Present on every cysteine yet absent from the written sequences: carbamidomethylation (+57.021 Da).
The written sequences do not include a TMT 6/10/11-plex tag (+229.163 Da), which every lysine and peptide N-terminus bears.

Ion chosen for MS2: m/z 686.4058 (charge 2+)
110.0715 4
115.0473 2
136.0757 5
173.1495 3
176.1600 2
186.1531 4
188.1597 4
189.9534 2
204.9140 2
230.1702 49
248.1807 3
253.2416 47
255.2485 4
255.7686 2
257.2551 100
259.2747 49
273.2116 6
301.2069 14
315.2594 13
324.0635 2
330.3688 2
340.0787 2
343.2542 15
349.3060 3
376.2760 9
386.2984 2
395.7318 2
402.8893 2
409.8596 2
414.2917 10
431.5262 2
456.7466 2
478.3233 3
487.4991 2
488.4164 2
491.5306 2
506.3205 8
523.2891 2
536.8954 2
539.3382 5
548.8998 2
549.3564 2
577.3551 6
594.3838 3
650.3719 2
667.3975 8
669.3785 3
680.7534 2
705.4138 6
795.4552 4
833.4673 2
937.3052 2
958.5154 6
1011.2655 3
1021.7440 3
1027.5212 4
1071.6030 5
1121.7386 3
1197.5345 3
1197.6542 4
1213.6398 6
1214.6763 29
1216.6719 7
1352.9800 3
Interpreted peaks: 376.2760 y1; 539.3382 y2; 667.3975 y3; 795.4552 y4; 958.5154 y5; 1071.6030 y6; 301.2069 b1; 414.2917 b2; 577.3551 b3; 705.4138 b4; 833.4673 b5; 650.3719 y3-NH3; 273.2116 a1; 386.2984 a2; 549.3564 a3; 136.0757 imm. Y; 230.1702 tag ion
Ranking:
1) ALYQQYK, very high, 99%
Molecular formula: C59[13C]8H104N12[15N]2O16
Calculated mass: 1370.7964 Da
Mass error: +0.5 ppm
Explained intensity: 28%
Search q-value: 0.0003
Order taken from the database: none

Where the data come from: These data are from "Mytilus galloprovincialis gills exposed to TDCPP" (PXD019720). The sample material stems from Mytilus galloprovincialis. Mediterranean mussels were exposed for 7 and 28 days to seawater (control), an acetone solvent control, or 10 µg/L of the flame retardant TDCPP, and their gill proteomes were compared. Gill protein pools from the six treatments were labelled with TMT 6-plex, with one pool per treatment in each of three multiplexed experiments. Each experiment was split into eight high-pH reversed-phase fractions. Experimental condition: run type: fraction series; material: gills; mixed conditions: control, solvent control (acetone) and TDCPP 10 µg/L at 7 and 28 days; extract: high pH reversed-phase peptide fraction; fraction: fraction 6. The digestion used trypsin. Spectrometer: LTQ Orbitrap Elite.